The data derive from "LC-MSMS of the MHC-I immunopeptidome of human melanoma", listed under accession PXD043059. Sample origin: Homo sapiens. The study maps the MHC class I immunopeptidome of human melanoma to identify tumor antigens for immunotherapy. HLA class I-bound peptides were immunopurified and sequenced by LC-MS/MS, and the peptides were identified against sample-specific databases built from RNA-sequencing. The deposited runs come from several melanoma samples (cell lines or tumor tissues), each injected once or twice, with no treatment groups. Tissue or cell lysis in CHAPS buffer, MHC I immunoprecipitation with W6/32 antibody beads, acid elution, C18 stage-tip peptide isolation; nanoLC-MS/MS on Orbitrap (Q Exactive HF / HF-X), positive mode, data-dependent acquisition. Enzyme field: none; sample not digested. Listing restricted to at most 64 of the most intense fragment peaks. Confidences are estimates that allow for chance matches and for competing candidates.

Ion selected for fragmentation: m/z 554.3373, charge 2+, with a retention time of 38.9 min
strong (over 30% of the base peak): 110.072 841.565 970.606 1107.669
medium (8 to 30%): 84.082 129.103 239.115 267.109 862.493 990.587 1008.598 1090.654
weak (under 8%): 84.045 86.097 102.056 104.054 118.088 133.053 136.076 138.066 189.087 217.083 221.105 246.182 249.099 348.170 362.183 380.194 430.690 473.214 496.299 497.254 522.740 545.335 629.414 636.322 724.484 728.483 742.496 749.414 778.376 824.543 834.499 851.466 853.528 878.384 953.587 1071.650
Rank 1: HEVNRILKV (85%) or other (15%)
PTMs: none
Intensity explained: 77%
Cleavages seen: 7 of 8
Annotated peaks:
- imm(E-H2O), 84.045
- imm(K-NH3), 84.082
- imm(L/I), 86.097
- imm(E), 102.056
- imm(H), 110.072
- y1, 118.088
- a2, 239.115
- y2, 246.182
- b2-H2O, 249.099
- b2, 267.109
- b3-H2O, 348.170
- precursor-H2O 2+, 545.335
- b5, 636.322
- y6, 742.496
- b6, 749.414
- y7-NH3, 824.543
- a7, 834.499
- y7, 841.565
- b7, 862.493
- y8-NH3, 953.587
- y8, 970.606
- b8, 990.587
- precursor, 1107.669